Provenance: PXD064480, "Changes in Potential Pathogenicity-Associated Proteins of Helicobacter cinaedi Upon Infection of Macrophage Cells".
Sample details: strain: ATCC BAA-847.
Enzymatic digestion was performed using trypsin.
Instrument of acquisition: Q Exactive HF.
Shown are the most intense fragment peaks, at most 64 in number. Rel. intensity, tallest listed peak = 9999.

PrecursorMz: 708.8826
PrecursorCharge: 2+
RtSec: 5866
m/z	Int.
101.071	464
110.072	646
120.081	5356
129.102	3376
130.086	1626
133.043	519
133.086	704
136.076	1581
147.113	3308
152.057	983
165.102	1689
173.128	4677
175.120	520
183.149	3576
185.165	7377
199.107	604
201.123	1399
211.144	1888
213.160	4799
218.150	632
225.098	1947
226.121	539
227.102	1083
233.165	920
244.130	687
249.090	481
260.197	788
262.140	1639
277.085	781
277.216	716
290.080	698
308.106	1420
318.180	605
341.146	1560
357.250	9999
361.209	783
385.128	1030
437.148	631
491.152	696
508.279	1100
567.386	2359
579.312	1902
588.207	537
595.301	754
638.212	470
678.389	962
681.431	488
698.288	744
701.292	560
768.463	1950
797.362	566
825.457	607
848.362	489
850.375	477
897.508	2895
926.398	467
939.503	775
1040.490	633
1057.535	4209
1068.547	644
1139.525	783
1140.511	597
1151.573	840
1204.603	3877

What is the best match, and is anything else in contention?
VLFC[Carbamidomethyl]ESNPIPIK (confidence 0.99)

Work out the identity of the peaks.
m/z 120.081: imm. F
m/z 129.102: y1-H2O
m/z 130.086: y1-NH3
m/z 133.043: imm. C(cam)
m/z 147.113: y1
m/z 183.149: int(PI-CO)
m/z 185.165: a2
m/z 211.144: int(PI)
m/z 213.160: b2
m/z 260.197: y2
m/z 290.080: int(C[Carbamidomethyl]E)
m/z 308.106: int(FC[Carbamidomethyl])
m/z 357.250: y3
m/z 437.148: int(FC[Carbamidomethyl]E)
m/z 491.152: int(C[Carbamidomethyl]ESN)
m/z 567.386: y5
m/z 681.431: y6
m/z 768.463: y7
m/z 850.375: b7
m/z 897.508: y8
m/z 1057.535: y9
m/z 1204.603: y10

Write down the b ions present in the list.
b2 and b7.

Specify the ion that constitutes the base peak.
That's y3 at m/z 357.250, in other words the last 3 residues (PIK), charge 1+.

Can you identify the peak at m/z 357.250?
The annotation at m/z 357.250 is y3, which stands for the last 3 residues (PIK), charge 1+.